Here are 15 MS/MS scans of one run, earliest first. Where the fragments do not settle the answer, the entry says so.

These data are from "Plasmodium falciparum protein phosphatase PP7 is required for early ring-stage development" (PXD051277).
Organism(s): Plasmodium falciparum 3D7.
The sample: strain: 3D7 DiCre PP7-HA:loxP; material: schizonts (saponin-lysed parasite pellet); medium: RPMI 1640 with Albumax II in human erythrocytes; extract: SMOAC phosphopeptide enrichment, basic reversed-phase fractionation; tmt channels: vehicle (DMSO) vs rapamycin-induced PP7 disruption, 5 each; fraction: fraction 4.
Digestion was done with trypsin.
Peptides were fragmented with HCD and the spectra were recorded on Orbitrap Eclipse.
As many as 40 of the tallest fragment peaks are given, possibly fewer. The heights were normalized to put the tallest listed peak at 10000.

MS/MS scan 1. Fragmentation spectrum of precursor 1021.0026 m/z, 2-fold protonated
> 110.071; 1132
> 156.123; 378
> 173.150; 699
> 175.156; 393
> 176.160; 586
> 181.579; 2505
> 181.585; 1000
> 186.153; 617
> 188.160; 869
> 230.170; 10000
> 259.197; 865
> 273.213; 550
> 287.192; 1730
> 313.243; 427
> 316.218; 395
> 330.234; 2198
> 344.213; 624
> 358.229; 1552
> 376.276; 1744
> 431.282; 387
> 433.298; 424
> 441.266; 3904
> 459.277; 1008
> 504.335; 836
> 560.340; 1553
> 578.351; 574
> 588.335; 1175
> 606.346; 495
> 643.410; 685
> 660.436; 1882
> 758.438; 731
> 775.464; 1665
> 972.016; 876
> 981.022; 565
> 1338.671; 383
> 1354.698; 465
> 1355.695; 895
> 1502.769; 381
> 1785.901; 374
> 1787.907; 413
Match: (tmt)-GATFPET(ph)HDDRQK(tmt) via the M+1 peak (tentative) / (tmt)-GAT(ph)FPETHDDRQK(tmt) via the M+1 peak (tentative)
From protein: Tyrosine kinase-like protein (PF3D7_1349300, Q8IDK6)
Residues: 1266-1278
Identified fragments (top candidate):
- 110.071: imm(H)
- 230.170: whole tag
- 259.197: a1
- 287.192: b1
- 330.234: a2
- 358.229: b2
- 376.276: y1
- 431.282: a3
- 441.266: b3-H2O
- 459.277: b3
- 504.335: y2
- 578.351: a4
- 588.335: b4-H2O
- 606.346: b4
- 643.410: y3-NH3
- 660.436: y3
- 758.438: y4-NH3
- 775.464: y4

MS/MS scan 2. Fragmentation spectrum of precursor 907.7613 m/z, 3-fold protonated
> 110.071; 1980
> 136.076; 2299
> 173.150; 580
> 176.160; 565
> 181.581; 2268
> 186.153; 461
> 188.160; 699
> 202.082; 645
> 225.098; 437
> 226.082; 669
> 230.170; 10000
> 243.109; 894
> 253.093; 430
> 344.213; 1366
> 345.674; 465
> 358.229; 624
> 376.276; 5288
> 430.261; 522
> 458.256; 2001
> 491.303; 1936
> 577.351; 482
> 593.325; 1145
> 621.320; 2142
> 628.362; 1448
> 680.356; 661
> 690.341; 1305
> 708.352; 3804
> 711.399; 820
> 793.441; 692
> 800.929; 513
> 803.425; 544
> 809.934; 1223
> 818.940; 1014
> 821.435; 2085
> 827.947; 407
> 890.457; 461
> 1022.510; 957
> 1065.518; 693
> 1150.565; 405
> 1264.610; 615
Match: (tmt)-NNYSISNQNYIQNET(ph)HDK(tmt) via the M+1 peak (fairly confident) / (tmt)-NNYSISNQNY(ph)IQNETHDK(tmt) via the M+1 peak (doubtful)
Elemental formula: C107[13C]8H177N30[15N]2O42P
Matched intensity: 81%
From protein: Uncharacterized protein (PF3D7_1453000, Q8IKU7)
Residues: 774-791
Residues whose order the peaks leave open: S6-N7, Y10-T15
Identified fragments (top candidate):
- 110.071: imm(H)
- 136.076: imm(Y)
- 202.082: int SN
- 225.098: int HD-CO
- 230.170: whole tag
- 243.109: int NQ
- 253.093: int HD
- 344.213: b1
- 376.276: y1
- 430.261: a2
- 458.256: b2
- 491.303: y2
- 593.325: a3
- 621.320: b3
- 628.362: y3
- 680.356: a4
- 690.341: b4-H2O
- 708.352: b4
- 711.399: y4-H3PO4
- 793.441: a5
- 803.425: b5-H2O
- 821.435: b5
- 890.457: b6-H2O
- 1022.510: b7
- 1150.565: b8
- 1264.610: b9

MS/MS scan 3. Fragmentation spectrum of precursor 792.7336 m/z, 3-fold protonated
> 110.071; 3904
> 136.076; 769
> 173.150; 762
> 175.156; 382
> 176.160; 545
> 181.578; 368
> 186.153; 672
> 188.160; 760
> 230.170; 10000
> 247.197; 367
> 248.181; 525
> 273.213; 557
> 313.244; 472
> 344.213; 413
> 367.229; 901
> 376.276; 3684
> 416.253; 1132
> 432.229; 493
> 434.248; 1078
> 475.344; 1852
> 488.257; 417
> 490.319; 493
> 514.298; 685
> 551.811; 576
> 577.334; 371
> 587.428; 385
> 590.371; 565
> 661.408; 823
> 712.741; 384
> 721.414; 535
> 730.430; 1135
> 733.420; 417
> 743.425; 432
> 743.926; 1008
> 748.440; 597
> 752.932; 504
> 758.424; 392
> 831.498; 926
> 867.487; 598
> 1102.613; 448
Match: (tmt)-K(tmt)EDTTS(ph)PLHS(ph)ADVK(tmt) via the M+1 peak (tentative) / (tmt)-K(tmt)EDT(ph)TSPLHS(ph)ADVK(tmt) via the M+1 peak (doubtful) / (tmt)-K(tmt)EDTT(ph)SPLHS(ph)ADVK(tmt) via the M+1 peak (doubtful)
From protein: DNA-directed DNA polymerase (PF3D7_0630300, C6KTD8)
Residues: 1326-1339
Identified fragments (top candidate):
- 110.071: imm(H)
- 230.170: whole tag
- 376.276: y1
- 416.253: b3(2+)
- 434.248: y6-H3PO4(2+)
- 475.344: y2
- 551.811: b6-H3PO4(2+)
- 587.428: b1
- 590.371: y3
- 661.408: y4
- 730.430: y5-H3PO4
- 831.498: b3
- 867.487: y6-H3PO4
- 1102.613: b6-H3PO4

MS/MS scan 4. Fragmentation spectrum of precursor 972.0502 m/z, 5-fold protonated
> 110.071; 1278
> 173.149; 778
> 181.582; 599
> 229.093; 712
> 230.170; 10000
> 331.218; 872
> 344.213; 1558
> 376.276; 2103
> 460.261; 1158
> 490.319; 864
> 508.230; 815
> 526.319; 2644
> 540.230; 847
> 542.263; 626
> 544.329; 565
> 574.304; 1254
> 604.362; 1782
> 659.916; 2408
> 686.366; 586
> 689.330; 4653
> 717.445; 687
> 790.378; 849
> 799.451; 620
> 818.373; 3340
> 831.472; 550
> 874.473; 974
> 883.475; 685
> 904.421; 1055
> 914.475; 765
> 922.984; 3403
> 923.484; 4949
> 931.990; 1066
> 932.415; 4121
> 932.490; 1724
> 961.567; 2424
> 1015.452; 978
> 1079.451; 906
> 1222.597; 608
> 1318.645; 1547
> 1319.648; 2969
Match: (tmt)-TENDENM(ox)LNNNT(ph)IEHS(ph)EEK(tmt)DSDNNDK(tmt)PFINNK(tmt) via the M+1 peak (doubtful) / (tmt)-TENDENM(ox)LNNNTIEHS(ph)EEK(tmt)DS(ph)DNNDK(tmt)PFINNK(tmt) via the M+1 peak (doubtful) / (tmt)-TENDENM(ox)LNNNT(ph)IEHSEEK(tmt)DS(ph)DNNDK(tmt)PFINNK(tmt) via the M+1 peak (doubtful)
From protein: Protein phosphatase PPM4, putative (PF3D7_1249300, Q8I4U1)
Residues: 131-162
Identified fragments (top candidate):
- 110.071: imm(H)
- 229.093: int NN
- 230.170: whole tag
- 331.218: b1
- 376.276: y1
- 460.261: b2
- 490.319: y2
- 574.304: b3
- 604.362: y3
- 659.916: y7(2+)
- 689.330: b4
- 717.445: y4
- 790.378: a5
- 818.373: b5
- 831.472: y10(2+)
- 904.421: a6
- 932.415: b6
- 961.567: y6
- 1015.452: b7-CH4SO
- 1079.451: b7

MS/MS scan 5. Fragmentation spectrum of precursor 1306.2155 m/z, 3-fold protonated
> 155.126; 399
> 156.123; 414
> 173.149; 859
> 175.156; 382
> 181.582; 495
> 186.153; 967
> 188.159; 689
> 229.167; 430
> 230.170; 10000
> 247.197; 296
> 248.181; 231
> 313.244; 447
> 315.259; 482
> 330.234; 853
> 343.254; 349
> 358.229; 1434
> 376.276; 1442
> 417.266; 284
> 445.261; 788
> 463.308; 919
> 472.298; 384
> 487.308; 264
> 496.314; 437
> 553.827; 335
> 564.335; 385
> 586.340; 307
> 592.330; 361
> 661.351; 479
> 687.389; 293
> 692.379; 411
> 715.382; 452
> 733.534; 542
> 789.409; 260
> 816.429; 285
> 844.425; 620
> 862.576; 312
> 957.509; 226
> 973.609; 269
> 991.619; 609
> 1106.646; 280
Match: (tmt)-QSFS(ph)QK(tmt)NS(ph)S(ph)ENYDNGS(ph)GSDDEEK(tmt)K(tmt) (doubtful) / (tmt)-QSFS(ph)QK(tmt)NS(ph)SENYDNGS(ph)GS(ph)DDEEK(tmt)K(tmt) (doubtful) / (tmt)-QSFS(ph)QK(tmt)NS(ph)S(ph)ENYDNGSGS(ph)DDEEK(tmt)K(tmt) (doubtful) / (tmt)-QSFS(ph)QK(tmt)NSS(ph)ENYDNGS(ph)GS(ph)DDEEK(tmt)K(tmt) (doubtful)
Identified fragments (top candidate):
- 230.170: whole tag
- 330.234: a1
- 358.229: b1
- 376.276: y1
- 417.266: a2
- 445.261: b2
- 487.308: y4-H2O(2+)
- 496.314: y4(2+)
- 553.827: y5(2+)
- 564.335: a3
- 592.330: b3
- 661.351: b4-H3PO4
- 733.534: y2
- 789.409: b5-H3PO4
- 862.576: y3
- 973.609: y4-H2O
- 991.619: y4
- 1106.646: y5

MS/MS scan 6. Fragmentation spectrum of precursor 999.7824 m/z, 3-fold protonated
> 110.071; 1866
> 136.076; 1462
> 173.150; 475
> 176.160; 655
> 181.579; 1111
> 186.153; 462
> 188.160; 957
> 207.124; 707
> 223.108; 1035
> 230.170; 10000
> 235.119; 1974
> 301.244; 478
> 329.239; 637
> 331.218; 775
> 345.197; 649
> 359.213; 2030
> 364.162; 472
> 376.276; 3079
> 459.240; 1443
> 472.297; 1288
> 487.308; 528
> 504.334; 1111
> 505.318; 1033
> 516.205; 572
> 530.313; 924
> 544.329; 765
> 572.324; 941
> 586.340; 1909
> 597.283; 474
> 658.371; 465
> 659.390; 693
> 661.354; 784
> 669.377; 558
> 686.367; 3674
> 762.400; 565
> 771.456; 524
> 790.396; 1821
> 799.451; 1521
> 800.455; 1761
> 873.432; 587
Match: (tmt)-VSNMEM(ox)HS(ph)NNIENIS(ph)NC(cam)IQK(tmt) via the M+1 peak (leaning)
Identified fragments:
- 110.071: imm(H)
- 230.170: whole tag
- 301.244: a1
- 329.239: b1
- 376.276: y1
- 487.308: y2-NH3
- 504.334: y2
- 530.313: b3
- 661.354: b4
- 762.400: a5
- 790.396: b5
- 873.432: b6-CH4SO

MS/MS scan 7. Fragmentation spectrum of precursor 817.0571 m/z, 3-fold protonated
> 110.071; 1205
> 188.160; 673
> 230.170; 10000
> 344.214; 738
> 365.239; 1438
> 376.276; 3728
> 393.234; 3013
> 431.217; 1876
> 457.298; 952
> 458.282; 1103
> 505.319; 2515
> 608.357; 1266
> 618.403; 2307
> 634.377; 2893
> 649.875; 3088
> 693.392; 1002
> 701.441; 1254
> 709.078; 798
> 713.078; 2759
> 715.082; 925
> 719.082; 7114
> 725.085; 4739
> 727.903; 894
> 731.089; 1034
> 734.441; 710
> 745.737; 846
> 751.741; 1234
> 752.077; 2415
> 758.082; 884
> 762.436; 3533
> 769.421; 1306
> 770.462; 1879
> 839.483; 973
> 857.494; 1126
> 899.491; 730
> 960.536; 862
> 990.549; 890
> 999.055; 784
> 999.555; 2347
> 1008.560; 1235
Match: (tmt)-YLQQPTVRT(ph)SS(ph)T(ph)IEK(tmt) (leaning) / (tmt)-YLQQPTVRTS(ph)S(ph)T(ph)IEK(tmt) (doubtful) / (tmt)-YLQQPTVRT(ph)S(ph)ST(ph)IEK(tmt) (doubtful)
From protein: J domain-containing protein (PF3D7_1142100, Q8IHU4)
Residues: 304-318
Identified fragments (top candidate):
- 230.170: whole tag
- 365.239: a1
- 376.276: y1
- 393.234: b1
- 505.319: y2
- 608.357: b8(2+)
- 618.403: y3
- 634.377: b3
- 649.875: b9-H3PO4(2+)
- 693.392: b10-H3PO4(2+)
- 701.441: y4-H3PO4
- 734.441: a4
- 762.436: b4
- 960.536: b6

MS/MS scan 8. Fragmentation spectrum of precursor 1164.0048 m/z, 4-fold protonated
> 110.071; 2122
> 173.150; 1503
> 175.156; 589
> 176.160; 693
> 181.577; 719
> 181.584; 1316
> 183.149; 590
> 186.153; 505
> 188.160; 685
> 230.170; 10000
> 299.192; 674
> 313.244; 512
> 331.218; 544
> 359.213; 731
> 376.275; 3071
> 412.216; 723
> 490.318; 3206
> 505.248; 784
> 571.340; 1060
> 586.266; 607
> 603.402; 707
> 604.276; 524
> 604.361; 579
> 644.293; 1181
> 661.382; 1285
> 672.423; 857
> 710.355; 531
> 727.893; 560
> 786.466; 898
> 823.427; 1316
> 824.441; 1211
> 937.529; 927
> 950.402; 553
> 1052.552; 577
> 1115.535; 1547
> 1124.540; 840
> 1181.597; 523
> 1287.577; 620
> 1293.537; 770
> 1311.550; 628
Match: (tmt)-INNHDGEYDMTSGHPIGNM(ox)NNTENINNIDS(ph)MNS(ph)INK(tmt) via the M+1 peak (doubtful) / (tmt)-INNHDGEYDMTS(ph)GHPIGNM(ox)NNTENINNIDSMNS(ph)INK(tmt) via the M+1 peak (doubtful) / (tmt)-INNHDGEYDMTSGHPIGNM(ox)NNT(ph)ENINNIDSMNS(ph)INK(tmt) via the M+1 peak (doubtful) / (tmt)-INNHDGEYDMT(ph)SGHPIGNM(ox)NNTENINNIDSMNS(ph)INK(tmt) via the M+1 peak (doubtful)
From protein: Ubiquitin carboxyl-terminal hydrolase, putative (PF3D7_0726500, Q8IBJ1)
Residues: 774-809
Identified fragments (top candidate):
- 110.071: imm(H)
- 230.170: whole tag
- 376.275: y1
- 412.216: b5(2+)
- 490.318: y2
- 505.248: b7(2+)
- 571.340: b3
- 603.402: y3
- 644.293: b9(2+)
- 672.423: y4-H3PO4
- 786.466: y5-H3PO4
- 823.427: b5
- 1287.577: b9

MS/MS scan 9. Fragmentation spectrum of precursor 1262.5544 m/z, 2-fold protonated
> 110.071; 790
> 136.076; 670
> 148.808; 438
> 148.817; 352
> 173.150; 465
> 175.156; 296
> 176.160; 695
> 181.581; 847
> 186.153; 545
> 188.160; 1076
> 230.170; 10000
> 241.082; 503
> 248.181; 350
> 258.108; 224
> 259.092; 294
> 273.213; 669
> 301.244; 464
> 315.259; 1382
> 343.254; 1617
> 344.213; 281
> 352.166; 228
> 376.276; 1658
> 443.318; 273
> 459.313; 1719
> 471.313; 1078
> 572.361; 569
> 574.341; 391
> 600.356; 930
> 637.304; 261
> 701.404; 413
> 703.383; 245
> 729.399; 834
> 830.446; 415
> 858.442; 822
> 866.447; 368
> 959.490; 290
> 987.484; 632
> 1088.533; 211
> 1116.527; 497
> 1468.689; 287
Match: (tmt)-LQEEEEEYS(ph)FYEDM(ox)K(tmt) via the M+1 peak (doubtful) / (tmt)-LQEEEEEYSFY(ph)EDM(ox)K(tmt) via the M+1 peak (doubtful) / (tmt)-LQEEEEEY(ph)SFYEDM(ox)K(tmt) via the M+1 peak (doubtful)
From protein: TFIIS central domain-containing protein, putative (PF3D7_1127800, Q8II85)
Residues: 961-975
Identified fragments (top candidate):
- 136.076: imm(Y)
- 230.170: whole tag
- 315.259: a1
- 343.254: b1
- 376.276: y1
- 443.318: a2
- 459.313: y2-CH4SO
- 471.313: b2
- 572.361: a3
- 574.341: y3-CH4SO
- 600.356: b3
- 701.404: a4
- 703.383: y4-CH4SO
- 729.399: b4
- 830.446: a5
- 858.442: b5
- 866.447: y5-CH4SO
- 959.490: a6
- 987.484: b6
- 1088.533: a7
- 1116.527: b7

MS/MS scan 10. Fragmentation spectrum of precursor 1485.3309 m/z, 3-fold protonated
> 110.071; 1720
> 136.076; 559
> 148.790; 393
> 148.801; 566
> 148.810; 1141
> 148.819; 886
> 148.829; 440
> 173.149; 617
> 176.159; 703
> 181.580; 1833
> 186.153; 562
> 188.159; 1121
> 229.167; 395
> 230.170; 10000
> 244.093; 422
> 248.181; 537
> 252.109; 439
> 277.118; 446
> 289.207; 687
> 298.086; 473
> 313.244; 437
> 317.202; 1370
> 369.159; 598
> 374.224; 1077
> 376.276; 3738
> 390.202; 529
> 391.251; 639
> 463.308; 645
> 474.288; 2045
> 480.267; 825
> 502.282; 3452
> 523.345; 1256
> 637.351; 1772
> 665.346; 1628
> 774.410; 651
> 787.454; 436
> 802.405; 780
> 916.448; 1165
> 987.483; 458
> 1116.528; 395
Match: (tmt)-SGQYHNAEEEGGEIFEISRNEC(cam)NIPS(ph)NNSNNEFK(tmt) via the M+2 peak (doubtful) / (tmt)-SGQYHNAEEEGGEIFEIS(ph)RNEC(cam)N(deam)IPSNNSNNEFK(tmt) via the M+1 peak (doubtful) / (tmt)-SGQYHNAEEEGGEIFEIS(ph)RN(deam)EC(cam)NIPSNNSNNEFK(tmt) via the M+1 peak (doubtful) / (tmt)-SGQYHNAEEEGGEIFEISRNEC(cam)NIPSNNS(ph)NNEFK(tmt) via the M+2 peak (doubtful)
Identified fragments (top candidate):
- 110.071: imm(H)
- 136.076: imm(Y)
- 230.170: whole tag
- 244.093: int NE
- 252.109: int HN
- 277.118: int FE
- 289.207: a1
- 317.202: b1
- 374.224: b2
- 376.276: y1
- 390.202: int EIF
- 474.288: a3
- 502.282: b3
- 523.345: y2
- 637.351: a4
- 665.346: b4
- 774.410: a5
- 802.405: b5
- 916.448: b6
- 987.483: b7
- 1116.528: b8

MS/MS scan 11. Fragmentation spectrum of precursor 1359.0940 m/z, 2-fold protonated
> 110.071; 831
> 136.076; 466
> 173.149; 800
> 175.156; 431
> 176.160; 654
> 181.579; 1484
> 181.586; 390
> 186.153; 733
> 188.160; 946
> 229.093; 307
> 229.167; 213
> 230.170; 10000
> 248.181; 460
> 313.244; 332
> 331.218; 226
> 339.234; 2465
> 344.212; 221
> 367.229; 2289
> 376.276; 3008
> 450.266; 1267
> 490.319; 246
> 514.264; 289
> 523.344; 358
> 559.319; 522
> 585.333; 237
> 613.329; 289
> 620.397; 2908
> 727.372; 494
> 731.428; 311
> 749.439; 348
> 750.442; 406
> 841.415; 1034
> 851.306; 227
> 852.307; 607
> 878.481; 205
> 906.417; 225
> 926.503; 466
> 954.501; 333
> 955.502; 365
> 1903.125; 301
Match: (tmt)-HM(ox)YNNILS(ph)DDT(ph)EEEPFK(tmt) via the M+1 peak (tentative) / (tmt)-HM(ox)Y(ph)NNILS(ph)DDTEEEPFK(tmt) via the M+1 peak (doubtful) / (tmt)-HM(ox)Y(ph)NNILSDDT(ph)EEEPFK(tmt) via the M+1 peak (doubtful)
From protein: Amino acid transporter, putative (PF3D7_1208400, Q8I5W4)
Residues: 1187-1203
Identified fragments (top candidate):
- 110.071: imm(H)
- 136.076: imm(Y)
- 230.170: whole tag
- 339.234: a1
- 367.229: b1
- 376.276: y1
- 450.266: b2-CH4SO
- 514.264: b2
- 523.344: y2
- 613.329: b3-CH4SO
- 620.397: y3
- 727.372: b4-CH4SO
- 731.428: y4-H2O
- 749.439: y4
- 750.442: y4 isotope
- 841.415: b5-CH4SO
- 878.481: y5
- 954.501: b6-CH4SO
- 955.502: b6-CH4SO isotope

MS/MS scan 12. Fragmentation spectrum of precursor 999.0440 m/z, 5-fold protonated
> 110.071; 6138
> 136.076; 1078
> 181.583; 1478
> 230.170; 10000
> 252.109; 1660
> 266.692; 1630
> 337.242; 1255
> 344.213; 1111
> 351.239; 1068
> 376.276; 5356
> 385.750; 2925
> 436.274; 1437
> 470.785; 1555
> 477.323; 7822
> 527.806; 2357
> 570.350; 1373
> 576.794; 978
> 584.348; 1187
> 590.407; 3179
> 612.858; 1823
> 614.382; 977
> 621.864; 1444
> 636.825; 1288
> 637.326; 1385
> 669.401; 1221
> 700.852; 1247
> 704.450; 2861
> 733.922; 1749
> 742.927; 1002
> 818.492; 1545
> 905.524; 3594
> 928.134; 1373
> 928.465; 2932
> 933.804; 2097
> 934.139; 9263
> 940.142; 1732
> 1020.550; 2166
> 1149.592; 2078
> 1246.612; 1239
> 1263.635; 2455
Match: (tmt)-NK(tmt)S(ph)TSNIGIELY(ph)DNEK(tmt)NS(ph)DDS(ph)C(cam)VHNEDSNNLTK(tmt) (tentative) / (tmt)-NK(tmt)S(ph)TS(ph)NIGIELYDNEK(tmt)NS(ph)DDS(ph)C(cam)VHNEDSNNLTK(tmt) (doubtful) / (tmt)-NK(tmt)ST(ph)SNIGIELY(ph)DNEK(tmt)NS(ph)DDS(ph)C(cam)VHNEDSNNLTK(tmt) (doubtful) / (tmt)-NK(tmt)S(ph)TS(ph)NIGIELY(ph)DNEK(tmt)NS(ph)DDSC(cam)VHNEDSNNLTK(tmt) (doubtful)
Identified fragments (top candidate):
- 110.071: imm(H)
- 136.076: imm(Y)
- 230.170: whole tag
- 252.109: int HN
- 344.213: b1
- 351.239: b2(2+)
- 376.276: y1
- 385.750: b3-H3PO4(2+)
- 436.274: b4-H3PO4(2+)
- 477.323: y2
- 576.794: b6-H2O(2+)
- 590.407: y3
- 621.864: b8-H3PO4(2+)
- 700.852: y10(2+)
- 704.450: y4
- 742.927: b10-H3PO4(2+)
- 818.492: y5
- 905.524: y6
- 1020.550: y7
- 1149.592: y8
- 1246.612: y9-NH3
- 1263.635: y9

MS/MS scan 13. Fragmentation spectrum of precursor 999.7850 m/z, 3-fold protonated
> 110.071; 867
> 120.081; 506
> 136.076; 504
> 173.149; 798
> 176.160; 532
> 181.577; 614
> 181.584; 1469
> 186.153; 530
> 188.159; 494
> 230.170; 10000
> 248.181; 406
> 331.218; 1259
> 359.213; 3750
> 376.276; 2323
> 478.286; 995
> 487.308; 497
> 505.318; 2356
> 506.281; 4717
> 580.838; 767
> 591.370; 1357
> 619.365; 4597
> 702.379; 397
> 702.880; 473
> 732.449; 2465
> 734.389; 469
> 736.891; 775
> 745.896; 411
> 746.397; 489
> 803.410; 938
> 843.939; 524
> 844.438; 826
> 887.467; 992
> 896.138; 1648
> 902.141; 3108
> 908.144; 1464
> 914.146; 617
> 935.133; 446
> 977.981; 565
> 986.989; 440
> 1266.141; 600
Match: (tmt)-EFIIT(ph)S(ph)DVDSNEK(tmt)S(ph)NDEK(tmt) (leaning) / (tmt)-EFIITS(ph)DVDS(ph)NEK(tmt)S(ph)NDEK(tmt) (doubtful) / (tmt)-EFIIT(ph)SDVDS(ph)NEK(tmt)S(ph)NDEK(tmt) (doubtful)
From protein: Uncharacterized protein (PF3D7_1014900, Q8IJP6)
Residues: 979-996
Identified fragments (top candidate):
- 120.081: imm(F)
- 230.170: whole tag
- 331.218: a1
- 359.213: b1
- 376.276: y1
- 478.286: a2
- 487.308: y2-H2O
- 505.318: y2
- 506.281: b2
- 580.838: y6-H3PO4(2+)
- 591.370: a3
- 619.365: b3
- 702.379: y8-H3PO4(2+)
- 702.880: y8-H3PO4(2+) isotope
- 732.449: b4
- 734.389: y4
- 745.896: y9-H3PO4(2+)
- 746.397: y9-H3PO4(2+) isotope
- 803.410: y5-H3PO4

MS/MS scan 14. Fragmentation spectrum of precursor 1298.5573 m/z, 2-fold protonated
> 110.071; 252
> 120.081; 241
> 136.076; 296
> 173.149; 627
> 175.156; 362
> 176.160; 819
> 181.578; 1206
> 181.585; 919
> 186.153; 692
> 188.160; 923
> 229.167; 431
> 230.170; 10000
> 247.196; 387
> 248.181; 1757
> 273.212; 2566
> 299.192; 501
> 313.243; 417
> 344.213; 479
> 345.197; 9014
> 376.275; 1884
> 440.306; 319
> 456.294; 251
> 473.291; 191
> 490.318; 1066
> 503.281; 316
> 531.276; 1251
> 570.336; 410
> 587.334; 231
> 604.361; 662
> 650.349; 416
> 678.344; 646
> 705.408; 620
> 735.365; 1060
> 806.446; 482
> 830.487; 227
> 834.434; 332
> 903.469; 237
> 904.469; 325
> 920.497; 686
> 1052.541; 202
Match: (tmt)-N(deam)WFGVSS(ph)T(ph)EYDNTTNNK(tmt) (fairly confident)
Elemental formula: C101[13C]8H162N24[15N]2O43P2
Precursor mass error: +1.0 ppm
Matched intensity: 66%
From protein: phosphatidate phosphatase (PF3D7_0303200, O77317)
Residues: 812-828
Residues whose order the peaks leave open: S6-D11, N12-T13
Identified fragments:
- 120.081: imm(F)
- 136.076: imm(Y)
- 230.170: whole tag
- 345.197: b1
- 376.275: y1
- 473.291: y2-NH3
- 490.318: y2
- 503.281: a2
- 531.276: b2
- 587.334: y3-NH3
- 604.361: y3
- 650.349: a3
- 678.344: b3
- 705.408: y4
- 735.365: b4
- 834.434: b5
- 920.497: y6

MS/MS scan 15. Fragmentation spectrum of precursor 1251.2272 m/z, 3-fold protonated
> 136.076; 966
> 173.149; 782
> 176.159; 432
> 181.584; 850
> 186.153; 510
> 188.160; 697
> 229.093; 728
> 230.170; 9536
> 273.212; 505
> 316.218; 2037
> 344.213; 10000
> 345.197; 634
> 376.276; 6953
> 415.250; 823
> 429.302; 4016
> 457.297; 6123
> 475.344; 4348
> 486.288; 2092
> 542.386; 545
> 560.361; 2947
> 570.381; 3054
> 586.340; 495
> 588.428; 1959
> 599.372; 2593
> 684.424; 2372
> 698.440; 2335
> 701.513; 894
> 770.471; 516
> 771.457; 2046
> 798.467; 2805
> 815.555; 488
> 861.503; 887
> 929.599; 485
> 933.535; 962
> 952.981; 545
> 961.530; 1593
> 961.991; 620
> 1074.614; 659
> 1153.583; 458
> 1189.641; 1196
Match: (tmt)-NIINNYIDNYS(ph)PRDS(ph)S(ph)NDEENNLIVK(tmt) (tentative) / (tmt)-NIINNYIDNY(ph)S(ph)PRDSS(ph)NDEENNLIVK(tmt) (doubtful) / (tmt)-NIINNYIDNY(ph)S(ph)PRDS(ph)SNDEENNLIVK(tmt) (doubtful) / (tmt)-NIINNYIDNY(ph)SPRDS(ph)S(ph)NDEENNLIVK(tmt) (doubtful)
From protein: Vacuolar protein sorting-associated protein 33, putative (PF3D7_0935200, Q8I2G8)
Residues: 498-523
Identified fragments (top candidate):
- 136.076: imm(Y)
- 229.093: int NN
- 230.170: whole tag
- 316.218: a1
- 344.213: b1
- 376.276: y1
- 429.302: a2
- 457.297: b2
- 475.344: y2
- 542.386: a3
- 570.381: b3
- 588.428: y3
- 684.424: b4
- 701.513: y4
- 770.471: a5
- 798.467: b5
- 815.555: y5
- 929.599: y6
- 933.535: a6
- 961.530: b6
- 1074.614: b7
- 1189.641: b8